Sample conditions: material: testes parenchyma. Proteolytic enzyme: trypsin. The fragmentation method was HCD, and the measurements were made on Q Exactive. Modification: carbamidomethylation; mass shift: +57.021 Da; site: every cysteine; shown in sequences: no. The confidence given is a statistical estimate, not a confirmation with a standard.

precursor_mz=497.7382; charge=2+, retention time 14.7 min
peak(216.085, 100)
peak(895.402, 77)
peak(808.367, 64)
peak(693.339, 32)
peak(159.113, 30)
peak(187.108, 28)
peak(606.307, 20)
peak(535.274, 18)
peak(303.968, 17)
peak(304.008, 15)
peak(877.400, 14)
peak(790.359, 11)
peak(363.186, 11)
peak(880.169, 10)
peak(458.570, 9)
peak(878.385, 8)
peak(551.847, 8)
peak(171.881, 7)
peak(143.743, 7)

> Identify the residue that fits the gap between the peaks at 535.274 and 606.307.
A residue mass of 71.037, that of alanine (A), matches the observed gap of 71.033.

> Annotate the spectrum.
363.186: y3 +SEK, 535.274: y5 +TA, 606.307: y6 +A, 693.339: y7 +S, 808.367: y8 +D, 895.402: y9 +S, 187.108: b2 +VS, 790.359: y8-H2O, 877.400: y9-H2O, 878.385: y9-NH3, 159.113: a2

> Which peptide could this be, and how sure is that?
VSDSATASEK
Conf.: firm
Close rivals: n/a

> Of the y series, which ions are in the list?
y3, y5, y6, y7, y8 and y9.

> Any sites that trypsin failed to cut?
It has none.

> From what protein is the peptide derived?
Golgi reassembly stacking protein 2 (GORASP2, A0A3Q1MS08), residues 459 to 468.

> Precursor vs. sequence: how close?
Calculated m/z: 497.7380; error: +0.4 ppm.